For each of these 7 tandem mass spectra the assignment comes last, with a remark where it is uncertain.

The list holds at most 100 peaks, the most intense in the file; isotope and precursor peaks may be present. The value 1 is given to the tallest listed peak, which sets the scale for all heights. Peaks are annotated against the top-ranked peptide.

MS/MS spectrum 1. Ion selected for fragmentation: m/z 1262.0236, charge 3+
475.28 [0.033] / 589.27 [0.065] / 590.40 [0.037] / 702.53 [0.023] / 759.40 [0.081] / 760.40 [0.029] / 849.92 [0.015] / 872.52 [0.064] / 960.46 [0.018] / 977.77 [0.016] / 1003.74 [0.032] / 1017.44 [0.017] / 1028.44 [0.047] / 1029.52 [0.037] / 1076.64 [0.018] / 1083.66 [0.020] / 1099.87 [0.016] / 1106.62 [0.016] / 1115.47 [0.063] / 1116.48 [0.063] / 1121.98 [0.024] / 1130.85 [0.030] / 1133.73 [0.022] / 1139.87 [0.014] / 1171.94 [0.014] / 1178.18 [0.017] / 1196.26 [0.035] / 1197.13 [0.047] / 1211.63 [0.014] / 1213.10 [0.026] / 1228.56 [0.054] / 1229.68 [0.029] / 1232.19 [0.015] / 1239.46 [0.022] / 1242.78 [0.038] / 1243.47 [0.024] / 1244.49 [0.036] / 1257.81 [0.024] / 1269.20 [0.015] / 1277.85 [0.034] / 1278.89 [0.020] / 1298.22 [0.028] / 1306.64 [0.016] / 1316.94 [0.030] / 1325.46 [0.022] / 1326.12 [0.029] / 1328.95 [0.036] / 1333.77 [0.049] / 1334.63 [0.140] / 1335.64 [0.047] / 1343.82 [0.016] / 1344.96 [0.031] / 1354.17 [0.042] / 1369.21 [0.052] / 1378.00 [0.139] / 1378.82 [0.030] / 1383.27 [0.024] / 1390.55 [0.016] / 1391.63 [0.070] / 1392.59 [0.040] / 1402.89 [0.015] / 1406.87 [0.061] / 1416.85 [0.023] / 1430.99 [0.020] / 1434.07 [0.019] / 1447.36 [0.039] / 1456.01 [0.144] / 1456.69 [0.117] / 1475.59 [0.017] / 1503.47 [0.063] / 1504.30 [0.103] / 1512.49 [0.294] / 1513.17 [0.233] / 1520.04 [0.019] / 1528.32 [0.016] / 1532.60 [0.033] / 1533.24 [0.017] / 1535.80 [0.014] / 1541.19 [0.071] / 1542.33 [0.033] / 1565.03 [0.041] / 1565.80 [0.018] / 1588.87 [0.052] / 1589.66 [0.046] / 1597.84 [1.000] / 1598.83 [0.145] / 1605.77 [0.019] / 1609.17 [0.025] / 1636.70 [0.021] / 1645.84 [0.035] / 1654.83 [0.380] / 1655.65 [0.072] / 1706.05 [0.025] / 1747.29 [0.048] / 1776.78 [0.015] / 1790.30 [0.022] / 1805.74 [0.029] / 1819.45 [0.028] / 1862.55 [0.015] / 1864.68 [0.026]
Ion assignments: 475.28 y5 | 589.27 y6 | 759.40 y8 | 760.40 y8+i | 872.52 y9 | 1028.44 y11 | 1029.52 y11+i | 1133.73 b12 | 1228.56 y13 | 1229.68 y13+i | 1334.63 b26^2 | 1354.17 y27^2 | 1378.00 b27^2 | 1391.63 y14 | 1392.59 y14+i | 1406.87 b28^2 | 1456.01 b29^2 | 1504.30 b30-NH3^2 or b30-H2O^2 | 1512.49 b30^2 | 1541.19 b31^2 | 1565.03 y31^2 | 1597.84 b32^2 | 1636.70 b16 | 1654.83 b33^2
Rank 1: IIQSAAAPKPVGPYN(deam)QAVLSGNTLYISGVLGLNPSSGK isolated at M+1
Est. probability: 55%
Alternative assignments: IIQSAAAPKPVGPYNQAVLSGN(deam)TLYISGVLGLNPSSGK isolated at M+1 (15%); IIQSAAAPKPVGPYNQ(deam)AVLSGNTLYISGVLGLNPSSGK isolated at M+1 (15%)
Organism: Bemisia tabaci

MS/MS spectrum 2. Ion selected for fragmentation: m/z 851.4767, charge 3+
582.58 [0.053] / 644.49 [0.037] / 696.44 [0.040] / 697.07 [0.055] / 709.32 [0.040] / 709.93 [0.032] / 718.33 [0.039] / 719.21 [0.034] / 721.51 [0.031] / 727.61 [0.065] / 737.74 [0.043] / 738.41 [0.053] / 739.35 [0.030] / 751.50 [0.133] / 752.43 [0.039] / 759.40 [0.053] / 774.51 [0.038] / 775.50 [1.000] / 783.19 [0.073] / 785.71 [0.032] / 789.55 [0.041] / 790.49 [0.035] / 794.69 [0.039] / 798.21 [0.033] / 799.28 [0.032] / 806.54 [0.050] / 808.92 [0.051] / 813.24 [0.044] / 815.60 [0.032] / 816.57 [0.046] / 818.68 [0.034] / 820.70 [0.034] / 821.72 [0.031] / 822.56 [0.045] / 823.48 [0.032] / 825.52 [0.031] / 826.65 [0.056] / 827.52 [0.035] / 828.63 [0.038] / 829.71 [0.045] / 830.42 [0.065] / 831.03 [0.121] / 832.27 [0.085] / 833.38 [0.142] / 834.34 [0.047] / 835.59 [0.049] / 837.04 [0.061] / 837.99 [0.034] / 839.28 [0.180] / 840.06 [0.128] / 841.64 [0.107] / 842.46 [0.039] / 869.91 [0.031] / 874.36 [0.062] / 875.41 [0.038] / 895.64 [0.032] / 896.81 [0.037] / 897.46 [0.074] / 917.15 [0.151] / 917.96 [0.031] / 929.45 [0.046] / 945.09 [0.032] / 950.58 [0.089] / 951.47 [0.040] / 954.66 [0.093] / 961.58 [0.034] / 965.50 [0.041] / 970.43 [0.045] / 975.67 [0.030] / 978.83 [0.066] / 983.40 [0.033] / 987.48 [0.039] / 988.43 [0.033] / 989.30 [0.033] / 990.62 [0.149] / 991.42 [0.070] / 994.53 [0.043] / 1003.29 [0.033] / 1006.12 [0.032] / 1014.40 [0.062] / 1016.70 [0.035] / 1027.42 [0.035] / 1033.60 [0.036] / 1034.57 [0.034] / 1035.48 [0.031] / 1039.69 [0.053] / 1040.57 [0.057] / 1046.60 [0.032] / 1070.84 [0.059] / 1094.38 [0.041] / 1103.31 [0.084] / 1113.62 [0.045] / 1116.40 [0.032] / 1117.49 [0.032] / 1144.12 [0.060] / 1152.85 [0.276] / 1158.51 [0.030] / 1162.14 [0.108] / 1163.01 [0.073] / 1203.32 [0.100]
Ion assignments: 644.49 y6 | 759.40 y7 | 839.28 b17^2 | 874.36 y8 | 875.41 y8+i | 954.66 b19^2 | 987.48 y9 | 1103.31 b22^2 | 1152.85 b23^2 | 1203.32 b24^2
Rank 1: RPGAVLDAGSLIATLELDDPSLVTK isolated at M+1
Est. probability: 98%
Backbone bonds with an ion: 7 of 24

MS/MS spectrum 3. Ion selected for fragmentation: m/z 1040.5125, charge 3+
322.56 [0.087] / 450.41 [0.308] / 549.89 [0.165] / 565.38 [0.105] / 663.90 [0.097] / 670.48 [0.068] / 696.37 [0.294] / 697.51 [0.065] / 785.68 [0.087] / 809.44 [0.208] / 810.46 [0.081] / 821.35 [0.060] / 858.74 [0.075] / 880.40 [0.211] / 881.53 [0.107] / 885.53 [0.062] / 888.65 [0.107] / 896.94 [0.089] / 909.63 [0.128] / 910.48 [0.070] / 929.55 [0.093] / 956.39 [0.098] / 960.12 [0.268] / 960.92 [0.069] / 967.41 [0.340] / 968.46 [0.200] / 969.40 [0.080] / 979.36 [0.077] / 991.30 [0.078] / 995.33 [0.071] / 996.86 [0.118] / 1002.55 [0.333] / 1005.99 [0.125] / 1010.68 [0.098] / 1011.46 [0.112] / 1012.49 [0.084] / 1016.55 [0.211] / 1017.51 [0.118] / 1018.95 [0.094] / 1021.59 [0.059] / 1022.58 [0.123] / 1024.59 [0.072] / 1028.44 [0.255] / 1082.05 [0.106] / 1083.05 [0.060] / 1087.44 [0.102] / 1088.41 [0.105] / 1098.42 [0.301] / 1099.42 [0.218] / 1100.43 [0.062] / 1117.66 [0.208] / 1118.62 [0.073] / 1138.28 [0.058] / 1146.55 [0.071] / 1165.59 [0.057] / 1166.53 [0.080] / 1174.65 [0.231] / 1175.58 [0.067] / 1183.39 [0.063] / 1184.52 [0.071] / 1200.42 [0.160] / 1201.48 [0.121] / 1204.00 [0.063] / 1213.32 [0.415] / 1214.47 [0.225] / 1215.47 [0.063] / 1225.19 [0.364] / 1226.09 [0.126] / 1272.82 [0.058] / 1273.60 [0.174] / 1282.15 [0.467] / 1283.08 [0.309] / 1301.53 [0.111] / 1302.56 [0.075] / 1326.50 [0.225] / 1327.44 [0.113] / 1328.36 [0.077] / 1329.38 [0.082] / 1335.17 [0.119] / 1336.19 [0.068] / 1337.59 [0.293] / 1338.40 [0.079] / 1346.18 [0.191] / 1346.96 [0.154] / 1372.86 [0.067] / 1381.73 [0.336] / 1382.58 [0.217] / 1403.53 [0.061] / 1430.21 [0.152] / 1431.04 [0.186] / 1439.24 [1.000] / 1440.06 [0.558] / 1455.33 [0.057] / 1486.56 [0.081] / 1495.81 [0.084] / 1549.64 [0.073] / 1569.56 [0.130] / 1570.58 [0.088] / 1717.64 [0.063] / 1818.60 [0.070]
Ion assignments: 450.41 y3 | 549.89 y9^2 | 565.38 y4 | 663.90 y11^2 | 670.48 b6 | 696.37 y5 | 697.51 y5+i | 785.68 y13^2 | 809.44 y6 | 810.46 y6+i | 858.74 y14^2 | 880.40 y7 | 881.53 y7+i | 885.53 b8 | 896.94 b16^2 | 909.63 y15^2 | 956.39 b9 | 960.12 y16^2 | 967.41 y8 | 968.46 y8+i | 1011.46 b18^2 | 1016.55 y17^2 | 1082.05 y18^2 | 1087.44 b10 | 1098.42 y9 | 1099.42 y9+i | 1117.66 y19^2 | 1146.55 b21-H2O^2 | 1165.59 y20-H2O^2 | 1174.65 y20^2 | 1200.42 b11 | 1201.48 b11+i | 1213.32 y10 | 1214.47 y10+i | 1225.19 y21^2 | 1282.15 y22^2 | 1301.53 b12 | 1302.56 b12+i | 1326.50 y11 | 1327.44 y11+i | 1335.17 b24^2 | 1346.18 y23^2 | 1381.73 y24^2 | 1430.21 y25-H2O^2 | 1439.24 y25^2 | 1486.56 b26^2 | 1549.64 b14 | 1569.56 y13 | 1570.58 y13+i
Rank 1: LKDAQNTNAMLTTFNELDMSAIMDFRK isolated at M+1
Est. probability: 99%
Backbone bonds with an ion: 23 of 26; Organism: Bemisia tabaci

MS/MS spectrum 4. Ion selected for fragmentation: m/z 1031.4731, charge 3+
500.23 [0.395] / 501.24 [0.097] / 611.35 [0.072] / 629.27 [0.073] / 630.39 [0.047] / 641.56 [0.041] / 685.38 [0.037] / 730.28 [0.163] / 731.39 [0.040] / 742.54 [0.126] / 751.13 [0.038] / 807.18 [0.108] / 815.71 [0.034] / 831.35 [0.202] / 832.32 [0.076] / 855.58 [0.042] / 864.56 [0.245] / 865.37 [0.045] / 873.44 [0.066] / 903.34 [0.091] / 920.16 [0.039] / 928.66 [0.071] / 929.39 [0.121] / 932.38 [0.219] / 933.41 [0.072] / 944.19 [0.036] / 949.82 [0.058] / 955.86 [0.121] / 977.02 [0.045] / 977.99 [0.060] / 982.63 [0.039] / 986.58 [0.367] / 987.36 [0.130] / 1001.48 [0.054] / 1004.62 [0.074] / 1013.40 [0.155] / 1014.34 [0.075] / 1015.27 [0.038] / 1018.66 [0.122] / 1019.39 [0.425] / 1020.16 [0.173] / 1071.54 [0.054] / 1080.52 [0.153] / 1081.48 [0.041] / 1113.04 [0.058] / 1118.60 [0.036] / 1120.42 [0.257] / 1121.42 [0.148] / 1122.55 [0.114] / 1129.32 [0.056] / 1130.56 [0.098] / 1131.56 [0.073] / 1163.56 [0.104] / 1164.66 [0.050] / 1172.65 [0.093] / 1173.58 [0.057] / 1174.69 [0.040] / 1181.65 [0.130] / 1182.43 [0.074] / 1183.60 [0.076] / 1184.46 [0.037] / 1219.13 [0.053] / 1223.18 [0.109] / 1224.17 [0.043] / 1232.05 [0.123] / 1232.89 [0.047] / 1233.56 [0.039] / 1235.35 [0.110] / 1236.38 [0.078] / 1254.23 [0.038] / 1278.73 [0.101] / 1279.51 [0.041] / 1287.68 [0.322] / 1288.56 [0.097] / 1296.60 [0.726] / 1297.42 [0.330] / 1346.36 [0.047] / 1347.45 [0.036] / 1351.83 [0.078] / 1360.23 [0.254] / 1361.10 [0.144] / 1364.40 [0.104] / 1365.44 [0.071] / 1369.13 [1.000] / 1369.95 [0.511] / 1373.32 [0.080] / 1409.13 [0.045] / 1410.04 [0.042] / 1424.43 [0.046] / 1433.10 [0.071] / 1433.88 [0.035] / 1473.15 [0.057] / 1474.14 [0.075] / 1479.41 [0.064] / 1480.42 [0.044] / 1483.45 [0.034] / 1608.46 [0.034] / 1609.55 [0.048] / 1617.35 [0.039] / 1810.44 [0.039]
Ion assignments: 500.23 y4 | 501.24 y4+i | 629.27 y5 | 730.28 y6 | 731.39 y6+i | 742.54 b13^2 | 807.18 b14^2 | 831.35 y7 | 832.32 y7+i | 864.56 b15^2 | 903.34 b8 | 929.39 b16^2 | 932.38 y8 | 933.41 y8+i | 955.86 y25^3 | 986.58 b17^2 | 1001.48 y9-H2O | 1004.62 b9 | 1019.39 y9 | 1080.52 b19^2 | 1118.60 b10 | 1120.42 y10 | 1121.42 y10+i | 1163.56 y20^2 | 1172.65 b21-H2O^2 | 1181.65 b21^2 | 1223.18 b22-H2O^2 | 1232.05 b22^2 | 1287.68 b23-H2O^2 | 1296.60 b23^2 | 1360.23 y24-H2O^2 | 1364.40 y12 | 1365.44 y12+i | 1369.13 y24^2 | 1409.13 b25^2 | 1433.10 y25^2 | 1473.15 b26^2
Rank 1: LLKPGEQHTNYSDEDEDTSTTTEPQQK isolated at M+1
Est. probability: 99%
Backbone bonds with an ion: 19 of 26; Organism: Bemisia tabaci

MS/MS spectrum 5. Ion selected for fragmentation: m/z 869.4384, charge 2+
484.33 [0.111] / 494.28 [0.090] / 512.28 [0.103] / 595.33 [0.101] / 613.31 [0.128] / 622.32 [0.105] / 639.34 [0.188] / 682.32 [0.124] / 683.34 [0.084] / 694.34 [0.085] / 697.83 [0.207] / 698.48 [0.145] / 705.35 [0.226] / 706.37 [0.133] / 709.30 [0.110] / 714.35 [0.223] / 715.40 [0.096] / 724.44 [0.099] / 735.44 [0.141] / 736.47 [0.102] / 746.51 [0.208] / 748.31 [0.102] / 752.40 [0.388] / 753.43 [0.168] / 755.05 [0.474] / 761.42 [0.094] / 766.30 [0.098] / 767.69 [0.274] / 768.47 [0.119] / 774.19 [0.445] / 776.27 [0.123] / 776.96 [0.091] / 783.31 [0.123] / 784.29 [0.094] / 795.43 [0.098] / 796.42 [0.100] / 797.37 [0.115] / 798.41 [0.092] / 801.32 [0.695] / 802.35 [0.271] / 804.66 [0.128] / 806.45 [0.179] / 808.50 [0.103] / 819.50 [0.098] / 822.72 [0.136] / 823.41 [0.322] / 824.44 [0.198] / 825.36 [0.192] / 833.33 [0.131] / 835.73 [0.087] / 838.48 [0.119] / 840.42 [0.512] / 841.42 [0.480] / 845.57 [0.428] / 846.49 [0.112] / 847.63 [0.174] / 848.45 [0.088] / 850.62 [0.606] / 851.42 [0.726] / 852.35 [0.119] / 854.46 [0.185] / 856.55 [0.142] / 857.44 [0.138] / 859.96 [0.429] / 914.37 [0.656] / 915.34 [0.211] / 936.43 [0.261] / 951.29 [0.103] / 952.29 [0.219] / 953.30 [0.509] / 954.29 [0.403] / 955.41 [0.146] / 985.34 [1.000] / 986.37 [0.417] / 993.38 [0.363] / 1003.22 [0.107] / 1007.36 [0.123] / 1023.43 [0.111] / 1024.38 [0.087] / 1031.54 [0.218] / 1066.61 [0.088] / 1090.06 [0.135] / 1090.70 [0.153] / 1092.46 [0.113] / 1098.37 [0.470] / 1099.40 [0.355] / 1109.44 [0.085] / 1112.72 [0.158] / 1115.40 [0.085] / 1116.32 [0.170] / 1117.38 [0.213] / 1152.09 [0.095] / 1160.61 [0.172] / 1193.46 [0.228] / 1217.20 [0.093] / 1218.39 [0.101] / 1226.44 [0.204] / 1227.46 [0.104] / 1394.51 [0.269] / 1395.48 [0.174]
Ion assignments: 484.33 y4 or y9-H2O^2 | 494.28 b5-NH3 | 613.31 y5 | 622.32 b6-NH3 | 639.34 b6 | 714.35 y6 | 715.40 y6+i | 735.44 b7-NH3 | 752.40 b7 | 753.43 b7+i | 755.05 y14^2 | 801.32 y7 | 802.35 y7+i | 823.41 b8 | 824.44 b8+i | 859.96 prec-H2O^2 | 914.37 y8 | 915.34 y8+i | 936.43 b9 | 985.34 y9 | 986.37 y9+i | 1023.43 b10 | 1024.38 b10+i | 1098.37 y10 | 1099.40 y10+i | 1226.44 y11 | 1227.46 y11+i | 1394.51 y13 | 1395.48 y13+i
Rank 1: IDNPAQLALSTEYSSK isolated at M+1
Est. probability: 99%
Backbone bonds with an ion: 9 of 15; Organism: Bemisia tabaci

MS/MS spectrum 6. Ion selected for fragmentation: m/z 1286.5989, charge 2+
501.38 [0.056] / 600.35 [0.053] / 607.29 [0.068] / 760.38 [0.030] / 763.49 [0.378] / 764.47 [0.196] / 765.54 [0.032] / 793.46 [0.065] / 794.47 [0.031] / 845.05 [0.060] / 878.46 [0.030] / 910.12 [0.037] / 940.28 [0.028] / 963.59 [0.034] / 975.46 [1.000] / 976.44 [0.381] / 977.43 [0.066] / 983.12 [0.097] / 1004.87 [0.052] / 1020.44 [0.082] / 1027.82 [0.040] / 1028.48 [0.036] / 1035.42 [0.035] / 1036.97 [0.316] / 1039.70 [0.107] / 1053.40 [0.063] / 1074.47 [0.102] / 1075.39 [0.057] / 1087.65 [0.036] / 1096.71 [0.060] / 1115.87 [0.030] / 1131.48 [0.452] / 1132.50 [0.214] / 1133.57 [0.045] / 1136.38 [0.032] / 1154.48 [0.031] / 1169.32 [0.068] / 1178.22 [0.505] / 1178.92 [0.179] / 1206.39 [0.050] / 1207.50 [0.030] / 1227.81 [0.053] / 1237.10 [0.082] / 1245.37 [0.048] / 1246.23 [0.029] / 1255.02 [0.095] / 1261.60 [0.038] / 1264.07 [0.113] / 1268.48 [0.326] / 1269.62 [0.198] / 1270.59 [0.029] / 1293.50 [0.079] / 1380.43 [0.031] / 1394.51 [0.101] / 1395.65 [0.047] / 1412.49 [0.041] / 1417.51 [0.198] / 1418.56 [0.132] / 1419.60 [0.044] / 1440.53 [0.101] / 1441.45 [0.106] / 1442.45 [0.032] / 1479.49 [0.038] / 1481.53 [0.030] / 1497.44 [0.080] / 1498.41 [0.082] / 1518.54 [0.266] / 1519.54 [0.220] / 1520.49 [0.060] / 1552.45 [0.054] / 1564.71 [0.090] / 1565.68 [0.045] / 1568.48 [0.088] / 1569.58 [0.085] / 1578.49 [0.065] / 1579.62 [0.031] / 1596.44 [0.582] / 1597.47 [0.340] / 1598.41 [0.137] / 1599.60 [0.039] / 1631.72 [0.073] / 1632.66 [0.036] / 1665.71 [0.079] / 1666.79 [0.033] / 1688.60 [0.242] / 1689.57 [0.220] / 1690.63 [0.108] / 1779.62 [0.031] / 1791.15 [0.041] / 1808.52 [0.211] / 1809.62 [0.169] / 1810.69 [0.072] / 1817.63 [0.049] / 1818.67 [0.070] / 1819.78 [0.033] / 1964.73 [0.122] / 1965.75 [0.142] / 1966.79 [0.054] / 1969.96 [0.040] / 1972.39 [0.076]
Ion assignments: 600.35 y6 | 763.49 y7 | 764.47 y7+i | 940.28 b8 | 975.46 y9 | 976.44 y9+i | 983.12 y18^2 | 1035.42 b9-H2O | 1053.40 b9 | 1074.47 y10 | 1075.39 y10+i | 1131.48 y11 | 1132.50 y11+i | 1136.38 b10-H2O | 1154.48 b10 | 1178.22 y21^2 | 1268.48 y12 | 1269.62 y12+i | 1412.49 a12 | 1417.51 y13 | 1418.56 y13+i | 1440.53 b12 | 1441.45 b12+i | 1479.49 b13-H2O | 1497.44 b13 | 1498.41 b13+i | 1518.54 y14 | 1519.54 y14+i | 1568.48 a14 | 1578.49 b14-H2O | 1596.44 b14 | 1597.47 b14+i | 1631.72 y15 | 1632.66 y15+i | 1688.60 y16 | 1689.57 y16+i | 1808.52 b16 | 1809.62 b16+i | 1817.63 y17 | 1964.73 y18 | 1965.75 y18+i
Rank 1: TDYNIFEGLTC(mmts)HGVPDYVIVGGR isolated at M+1
Est. probability: 99%
Backbone bonds with an ion: 13 of 22; Organism: Bemisia tabaci

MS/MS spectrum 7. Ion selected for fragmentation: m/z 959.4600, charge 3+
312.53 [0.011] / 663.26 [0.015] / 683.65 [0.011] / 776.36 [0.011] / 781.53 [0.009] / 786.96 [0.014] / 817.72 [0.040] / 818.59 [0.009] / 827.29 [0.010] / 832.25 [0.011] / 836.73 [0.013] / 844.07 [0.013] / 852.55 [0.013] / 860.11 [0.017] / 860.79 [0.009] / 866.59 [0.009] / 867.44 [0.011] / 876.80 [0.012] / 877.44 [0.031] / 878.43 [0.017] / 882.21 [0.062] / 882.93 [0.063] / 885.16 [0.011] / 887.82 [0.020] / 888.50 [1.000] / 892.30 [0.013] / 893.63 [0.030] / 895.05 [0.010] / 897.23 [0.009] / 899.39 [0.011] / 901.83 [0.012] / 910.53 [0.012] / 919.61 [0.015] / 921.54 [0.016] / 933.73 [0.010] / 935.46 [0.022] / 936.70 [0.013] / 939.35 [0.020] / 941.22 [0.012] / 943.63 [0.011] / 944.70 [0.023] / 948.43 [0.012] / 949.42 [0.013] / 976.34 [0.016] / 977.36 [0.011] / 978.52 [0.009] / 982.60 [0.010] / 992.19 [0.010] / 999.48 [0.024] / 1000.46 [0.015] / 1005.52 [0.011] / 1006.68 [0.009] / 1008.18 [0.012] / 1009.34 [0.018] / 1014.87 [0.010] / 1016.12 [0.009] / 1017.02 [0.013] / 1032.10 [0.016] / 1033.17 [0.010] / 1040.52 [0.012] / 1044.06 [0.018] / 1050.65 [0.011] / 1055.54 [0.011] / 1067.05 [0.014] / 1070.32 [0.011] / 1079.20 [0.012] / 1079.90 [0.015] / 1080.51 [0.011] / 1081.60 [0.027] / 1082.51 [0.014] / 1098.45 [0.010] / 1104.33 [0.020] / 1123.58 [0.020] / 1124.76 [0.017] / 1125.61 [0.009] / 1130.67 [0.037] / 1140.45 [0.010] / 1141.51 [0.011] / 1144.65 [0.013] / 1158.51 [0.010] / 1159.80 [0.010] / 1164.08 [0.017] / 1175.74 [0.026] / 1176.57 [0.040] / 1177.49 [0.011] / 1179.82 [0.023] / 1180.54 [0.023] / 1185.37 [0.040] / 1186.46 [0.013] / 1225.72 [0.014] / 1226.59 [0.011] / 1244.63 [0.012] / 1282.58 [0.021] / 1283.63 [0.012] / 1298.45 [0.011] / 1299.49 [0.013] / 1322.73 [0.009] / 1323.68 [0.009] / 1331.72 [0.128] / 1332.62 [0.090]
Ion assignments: 817.72 y22^3 | 877.44 y7 | 878.43 y7+i | 888.50 y24^3 | 893.63 b9-H2O | 999.48 b19^2 | 1081.60 y19^2 | 1104.33 y9 | 1331.72 y24^2
Rank 1: LVPDSNSPTGSRPSDFLQVTLSC(mmts)DHR isolated at M+2
Est. probability: 85%
Backbone bonds with an ion: 5 of 25; Organism: Bemisia tabaci

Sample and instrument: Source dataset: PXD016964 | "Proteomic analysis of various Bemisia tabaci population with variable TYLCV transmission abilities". Origin (species): Bemisia tabaci. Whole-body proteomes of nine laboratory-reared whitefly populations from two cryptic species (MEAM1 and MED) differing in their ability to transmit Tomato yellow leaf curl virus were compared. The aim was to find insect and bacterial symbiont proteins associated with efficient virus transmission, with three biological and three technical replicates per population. Recorded for this sample: material: whole adult insects; medium: cotton seedlings. Enzyme used for proteolysis: trypsin. Instrument = LTQ Orbitrap Velos. The fragment scans are low resolution (about ±0.5 m/z).